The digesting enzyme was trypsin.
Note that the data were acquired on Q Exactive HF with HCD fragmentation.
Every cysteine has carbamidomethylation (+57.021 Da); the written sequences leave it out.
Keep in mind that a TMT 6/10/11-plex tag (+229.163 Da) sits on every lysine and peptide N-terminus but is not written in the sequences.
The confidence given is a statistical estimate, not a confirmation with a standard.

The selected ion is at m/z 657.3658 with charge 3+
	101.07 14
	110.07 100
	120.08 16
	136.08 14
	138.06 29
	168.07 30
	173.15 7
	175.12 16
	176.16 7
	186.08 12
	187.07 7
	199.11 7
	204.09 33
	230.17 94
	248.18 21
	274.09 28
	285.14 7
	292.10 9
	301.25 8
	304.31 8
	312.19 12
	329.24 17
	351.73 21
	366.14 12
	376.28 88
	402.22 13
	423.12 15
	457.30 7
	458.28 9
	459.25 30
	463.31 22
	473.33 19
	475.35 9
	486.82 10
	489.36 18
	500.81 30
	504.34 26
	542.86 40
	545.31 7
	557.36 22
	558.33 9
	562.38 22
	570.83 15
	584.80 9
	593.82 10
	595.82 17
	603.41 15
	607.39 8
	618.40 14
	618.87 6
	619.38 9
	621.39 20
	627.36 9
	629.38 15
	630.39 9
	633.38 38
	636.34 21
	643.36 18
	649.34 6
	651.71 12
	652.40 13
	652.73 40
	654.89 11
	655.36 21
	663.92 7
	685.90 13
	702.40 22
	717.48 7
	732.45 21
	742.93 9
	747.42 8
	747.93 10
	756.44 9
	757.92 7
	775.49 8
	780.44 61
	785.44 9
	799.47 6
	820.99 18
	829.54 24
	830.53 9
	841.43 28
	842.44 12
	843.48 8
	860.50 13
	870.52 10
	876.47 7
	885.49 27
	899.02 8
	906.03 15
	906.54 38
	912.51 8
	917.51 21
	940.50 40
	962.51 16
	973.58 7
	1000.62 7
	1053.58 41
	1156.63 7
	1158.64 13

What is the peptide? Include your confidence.
#1 GDGPVQ(deam)GVIHFEQK (95%)

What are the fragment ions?
imm Q (101.07), imm H (110.07), imm F (120.08), tag ion (230.17), y_1 (376.28), b_2 (402.22), y_5 2+ (459.25), y_2 (504.34), b_10 2+ (595.82), y_3 (633.38), b_5 (655.36), y_11-H2O 2+ (747.42), y_11-H2O 2+ isotope (747.93), y_4 (780.44), b_7 (841.43), y_13 2+ (842.44), a_8 (912.51), y_5 (917.51), b_8 (940.50), b_9 (1053.58)